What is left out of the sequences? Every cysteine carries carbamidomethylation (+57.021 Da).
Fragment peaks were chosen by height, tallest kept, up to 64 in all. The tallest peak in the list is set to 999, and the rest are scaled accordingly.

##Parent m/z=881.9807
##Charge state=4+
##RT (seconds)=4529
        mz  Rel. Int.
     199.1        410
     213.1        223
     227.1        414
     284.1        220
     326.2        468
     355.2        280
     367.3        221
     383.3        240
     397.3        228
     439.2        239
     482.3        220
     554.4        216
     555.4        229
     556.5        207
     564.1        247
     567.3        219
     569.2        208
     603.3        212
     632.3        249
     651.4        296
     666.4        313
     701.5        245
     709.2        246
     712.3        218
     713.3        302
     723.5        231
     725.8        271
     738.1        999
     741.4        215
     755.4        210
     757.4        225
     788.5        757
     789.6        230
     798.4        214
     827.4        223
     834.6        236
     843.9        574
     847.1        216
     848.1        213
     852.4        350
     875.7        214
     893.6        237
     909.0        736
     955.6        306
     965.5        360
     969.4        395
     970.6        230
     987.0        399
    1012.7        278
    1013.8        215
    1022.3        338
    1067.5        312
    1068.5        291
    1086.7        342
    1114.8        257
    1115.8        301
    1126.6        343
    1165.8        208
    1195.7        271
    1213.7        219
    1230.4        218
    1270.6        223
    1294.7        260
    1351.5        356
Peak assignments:
a2	199.1
b2	227.1
b3	326.2
y3	367.3
b4	439.2
a5	482.3
y9²⁺	564.1
b6	567.3
y6	755.4
y14²⁺	788.5
y15²⁺	852.4
y16²⁺	909.0
y17²⁺	965.5
y26³⁺	987.0
y18²⁺	1022.3
y29³⁺	1067.5
y19²⁺	1086.7
y9	1126.6
y21²⁺	1165.8
b11 or y10-H2O	1195.7
y10	1213.7
y22²⁺	1230.4
y23²⁺	1294.7
y24²⁺	1351.5
Possible identities:
1. LLVLAGPCLEETGELLLQTGGFSPHHFLQVLK(+8) (confidence 99%)
Elemental formula: C156[13C]6H258N38[15N]2O45S | Precursor error: -1.6 ppm | Explained intensity: 43% | Bond coverage: 18 of 31 | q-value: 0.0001 | Protein: Microtubule-associated protein 1S (MAP1S, Q66K74) | Location: 114-145 | Species: Homo sapiens | Neutral mass: 3523.894 Da | Order not shown by the fragments: A5-G6, P7-C8, T12-G13, T19-F22, P24-H26, F27-Q29, V30-K32

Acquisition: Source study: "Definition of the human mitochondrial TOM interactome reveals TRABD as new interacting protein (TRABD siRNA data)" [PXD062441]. Derived from Homo sapiens. Sample conditions: strain: HEK293 Flp-In T-REx; material: whole cell lysate; medium: SILAC DMEM high glucose with 10% dialyzed FBS; time: 72 h after siRNA transfection; silac mix: TRABD siRNA versus non-targeting siRNA. Digest: trypsin. The spectra come from Orbitrap Ascend, and fragmentation was by HCD. Fragment m/z values are accurate only to about 0.5.